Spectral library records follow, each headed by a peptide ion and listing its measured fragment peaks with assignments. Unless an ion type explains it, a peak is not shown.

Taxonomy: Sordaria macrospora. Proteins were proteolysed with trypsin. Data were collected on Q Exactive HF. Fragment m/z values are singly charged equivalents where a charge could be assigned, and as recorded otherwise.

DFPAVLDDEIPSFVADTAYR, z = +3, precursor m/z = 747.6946
157.098 | 25 "int. PS-CO"; 158.092 | 3 "y1-NH3"; 167.082 | 42 "int. PS-H2O"; 169.097 | 39 "int. PA";
171.113 | 4 "int. AV"; 175.120 | 40 "y1"; 185.093 | 36 "int. PS"; 185.166 | 4 "int. VL-CO";
187.071 | 4 "int. AD"; 201.124 | 21 "int. LD-CO"; 213.160 | 3 "int. VL"; 219.150 | 12 "int. FV-CO";
229.117 | 2 "int. LD"; 231.062 | 5 "int. DD"; 235.109 | 68 "a2"; 243.136 | 3 "int. EI";
245.078 | 12 "int. DE"; 247.145 | 5 "int. FV"; 263.104 | 15 "b2"; 268.167 | 39 "int. PAV";
332.162 | 23 "a3"; 338.183 | 11 "y2"; 344.148 | 5 "int. LDD"; 358.160 | 4 "int. DEI";
360.103 | 14 "int. DDE"; 360.157 | 15 "b3"; 381.248 | 13 "int. PAVL"; 409.220 | 9 "y3";
413.182 | 3 "b4-H2O"; 431.194 | 13 "b4"; 473.190 | 15 "int. LDDE"; 496.278 | 26 "int. PAVLD";
502.270 | 4 "a5"; 510.269 | 68 "y4"; 530.263 | 29 "b5"; 611.303 | 16 "int. PAVLDD";
625.296 | 47 "y5"; 696.332 | 100 "y6"; 795.400 | 51 "y7"; 942.474 | 48 "y8";
1011.485 | 4 "y9-H2O"; 1029.504 | 38 "y9"; 1108.536 | 12 "y10-H2O"; 1126.554 | 89 "y10"
Certainty: near certain

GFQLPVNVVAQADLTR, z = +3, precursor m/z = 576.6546
120.081 | 100 "immonium F"; 169.134 | 36 "int. PV-CO"; 171.114 | 6 "int. VA"; 175.120 | 27 "y1";
177.103 | 73 "a2"; 186.124 | 6 "y3-H2O²⁺"; 197.128 | 30 "int. PV"; 200.103 | 9 "int. AQ";
205.098 | 23 "b2"; 214.119 | 10 "int. VN"; 276.168 | 8 "y2"; 311.172 | 44 "int. PVN";
333.156 | 35 "b3"; 389.251 | 32 "y3"; 410.238 | 13 "int. PVNV"; 446.238 | 6 "b4";
504.280 | 8 "y4"; 703.373 | 24 "y6"; 774.414 | 73 "y7"; 873.482 | 17 "y8"
Certainty: near certain

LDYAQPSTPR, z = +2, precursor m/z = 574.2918
84.045 | 13 "immonium Q-NH3"; 86.097 | 91 "immonium L/I"; 101.072 | 16 "immonium Q"; 136.076 | 100 "immonium Y";
171.077 | 6 "int. ST-H2O"; 175.119 | 19 "y1"; 189.087 | 3 "int. ST"; 200.105 | 4 "int. AQ";
201.124 | 12 "a2"; 207.114 | 6 "int. YA-CO"; 229.119 | 20 "b2"; 235.108 | 14 "int. YA";
251.103 | 6 "int. DY-CO"; 255.146 | 5 "y2-NH3"; 272.171 | 12 "y2"; 279.099 | 5 "int. DY";
392.181 | 10 "b3"; 557.305 | 91 "y5"; 668.335 | 4 "y6-NH3"; 685.362 | 11 "y6";
756.399 | 11 "y7"
Certainty: near certain

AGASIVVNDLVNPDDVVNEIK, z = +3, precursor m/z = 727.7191
159.077 | 5 "int. AS"; 171.149 | 5 "int. VV-CO"; 173.129 | 19 "int. SI-CO"; 185.092 | 18 "int. PD-CO";
185.166 | 27 "int. IV-CO"; 198.088 | 8 "int. GAS-H2O"; 199.145 | 14 "int. VV"; 200.104 | 19 "b3";
201.124 | 18 "int. SI"; 212.103 | 10 "int. NP"; 213.088 | 19 "int. PD"; 213.160 | 16 "int. IV";
214.119 | 23 "int. VN"; 216.099 | 4 "int. GAS"; 229.119 | 8 "int. DL"; 230.078 | 20 "int. ND";
244.094 | 12 "int. NE"; 260.198 | 32 "y2"; 269.125 | 38 "b4-H2O"; 287.135 | 17 "b4";
311.173 | 38 "int. VNP"; 328.114 | 28 "int. PDD"; 329.147 | 25 "int. VND"; 343.161 | 49 "int. NDL";
372.227 | 20 "a5"; 382.209 | 31 "b5-H2O"; 400.224 | 20 "b5"; 427.184 | 15 "int. PDDV";
428.214 | 19 "int. VVND"; 442.228 | 32 "int. VNDL"; 471.296 | 4 "a6"; 481.277 | 13 "b6-H2O";
485.269 | 4 "y4-H2O"; 486.254 | 4 "y4-NH3"; 499.290 | 20 "b6"; 503.284 | 37 "y4";
526.251 | 9 "int. PDDVV"; 570.363 | 2 "a7"; 580.346 | 4 "b7-H2O"; 598.357 | 8 "b7";
602.353 | 36 "y5"; 701.424 | 19 "y6"; 810.403 | 4 "b9-NH3"; 816.445 | 35 "y7";
827.433 | 21 "b9"; 922.501 | 3 "b10-H2O"; 923.489 | 4 "b10-NH3"; 931.471 | 26 "y8";
940.508 | 4 "b10"; 1010.511 | 5 "y9-H2O"; 1028.525 | 100 "y9"; 1142.571 | 25 "y10";
1241.642 | 9 "y11"
Certainty: near certain

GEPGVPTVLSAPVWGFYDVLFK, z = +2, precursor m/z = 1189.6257
187.072 | 9 "b2"; 254.151 | 100 "int. PGV"; 280.166 | 46 "int. VPT-H2O"; 284.125 | 9 "b3";
294.181 | 16 "y2"; 298.177 | 44 "int. VPT"; 341.146 | 24 "b4"; 407.266 | 13 "y3";
411.262 | 25 "int. PTVL"; 412.219 | 19 "a5"; 422.203 | 9 "b5-H2O"; 440.215 | 57 "b5";
452.248 | 4 "int. PGVPT"; 498.292 | 7 "int. PTVLS"; 506.331 | 11 "y4"; 551.319 | 24 "int. PGVPTV";
569.329 | 11 "int. PTVLSA"; 621.364 | 3 "y5"; 638.313 | 4 "b7"; 719.377 | 2 "b8-H2O";
737.382 | 4 "b8"; 750.359 | 2 "int. PVWGFY"; 784.417 | 6 "y6"; 931.494 | 2 "y7";
988.517 | 22 "y8"; 1174.586 | 16 "y9"; 1370.715 | 69 "y11"; 1372.707 | 9 "b14-H2O";
1441.736 | 17 "y12"; 1528.797 | 19 "y13"; 1641.838 | 10 "y14"; 1740.929 | 3 "y15";
1939.016 | 23 "y17"
Certainty: near certain